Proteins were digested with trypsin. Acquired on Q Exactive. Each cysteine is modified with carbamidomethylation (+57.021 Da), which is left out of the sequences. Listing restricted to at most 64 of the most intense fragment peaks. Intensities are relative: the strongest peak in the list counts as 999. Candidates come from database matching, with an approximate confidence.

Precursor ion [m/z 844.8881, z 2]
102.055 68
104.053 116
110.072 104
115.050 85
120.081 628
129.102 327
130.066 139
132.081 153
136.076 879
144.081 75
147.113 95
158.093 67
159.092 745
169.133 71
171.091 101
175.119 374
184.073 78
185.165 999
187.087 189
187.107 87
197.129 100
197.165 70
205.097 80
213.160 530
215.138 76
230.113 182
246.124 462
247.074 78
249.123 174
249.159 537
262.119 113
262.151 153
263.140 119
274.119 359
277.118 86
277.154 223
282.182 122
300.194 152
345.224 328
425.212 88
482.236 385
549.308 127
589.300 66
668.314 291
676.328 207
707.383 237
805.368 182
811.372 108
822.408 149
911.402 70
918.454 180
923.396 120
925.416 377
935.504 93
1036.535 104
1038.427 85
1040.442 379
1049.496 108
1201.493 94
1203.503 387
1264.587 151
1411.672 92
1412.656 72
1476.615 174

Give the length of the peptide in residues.
13 residues in total.

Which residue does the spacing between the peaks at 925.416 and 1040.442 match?
The two peaks differ by 115.026; this matches aspartate (D), residue mass 115.027.

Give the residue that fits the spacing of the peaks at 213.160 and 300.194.
Measured gap 87.034 versus residue mass 87.032: a match to serine (S).

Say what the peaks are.
136.08 = imm. Y | 158.09 = y1-NH3 | 159.09 = imm. W | 175.12 = y1 | 185.17 = a2 | 187.11 = internal-VS | 213.16 = b2 | 246.12 = internal-SW-CO | 262.15 = y2 | 274.12 = internal-SW | 282.18 = b3-H2O | 300.19 = b3 | 425.21 = y3 | 482.24 = y4 | 668.31 = y5 | 811.37 = y6 | 925.42 = y7 | 1040.44 = y8 | 1203.50 = y9 | 1476.62 = y11

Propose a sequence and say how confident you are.
LVSWYDNE[+14.0157]WGYSR [90%]

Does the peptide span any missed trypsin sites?
Missed cleavages: none.

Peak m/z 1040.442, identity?
m/z 1040.442, ion y8, the last 8 residues (DNEWGYSR), charge 1+.